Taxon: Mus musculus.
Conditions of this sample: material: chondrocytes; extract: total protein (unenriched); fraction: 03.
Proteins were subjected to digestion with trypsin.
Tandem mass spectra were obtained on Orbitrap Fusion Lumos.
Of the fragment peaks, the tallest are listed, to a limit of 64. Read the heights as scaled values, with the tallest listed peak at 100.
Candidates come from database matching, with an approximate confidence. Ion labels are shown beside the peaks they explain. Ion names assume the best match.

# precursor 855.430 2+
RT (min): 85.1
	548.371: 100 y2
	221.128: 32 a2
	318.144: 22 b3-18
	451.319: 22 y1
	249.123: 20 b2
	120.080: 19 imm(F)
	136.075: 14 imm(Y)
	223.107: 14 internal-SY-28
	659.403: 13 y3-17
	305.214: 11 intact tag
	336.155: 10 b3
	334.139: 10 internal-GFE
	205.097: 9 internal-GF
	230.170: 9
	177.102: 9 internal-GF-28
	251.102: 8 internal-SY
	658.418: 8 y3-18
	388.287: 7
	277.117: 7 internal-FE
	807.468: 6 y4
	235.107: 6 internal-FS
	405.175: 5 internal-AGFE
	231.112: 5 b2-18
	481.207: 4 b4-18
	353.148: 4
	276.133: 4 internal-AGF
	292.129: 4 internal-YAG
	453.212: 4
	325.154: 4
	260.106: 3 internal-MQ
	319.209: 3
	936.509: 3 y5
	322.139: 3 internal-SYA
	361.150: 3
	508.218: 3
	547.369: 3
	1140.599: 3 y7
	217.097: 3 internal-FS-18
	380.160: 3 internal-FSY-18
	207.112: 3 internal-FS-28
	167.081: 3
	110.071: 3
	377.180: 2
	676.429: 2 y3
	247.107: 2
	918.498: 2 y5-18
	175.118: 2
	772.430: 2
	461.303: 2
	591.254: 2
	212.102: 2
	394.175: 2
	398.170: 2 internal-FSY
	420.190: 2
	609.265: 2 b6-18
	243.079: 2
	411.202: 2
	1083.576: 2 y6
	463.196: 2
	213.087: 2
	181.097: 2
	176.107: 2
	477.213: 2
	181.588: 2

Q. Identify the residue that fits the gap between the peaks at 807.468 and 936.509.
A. The match is glutamate (E): gap 129.041, residue mass 129.043.

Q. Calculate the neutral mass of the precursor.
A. The value is 1708.845 Da, the product of (m/z − 1.00728) and 2.

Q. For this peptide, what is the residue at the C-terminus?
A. K = lysine.

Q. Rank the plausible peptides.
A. TFSYAGFEMQPK(+304.21)
Confidence: 0.99

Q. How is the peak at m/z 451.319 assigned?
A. The ion at m/z 451.319 is y1, corresponding to the last residue (K), charge 1+.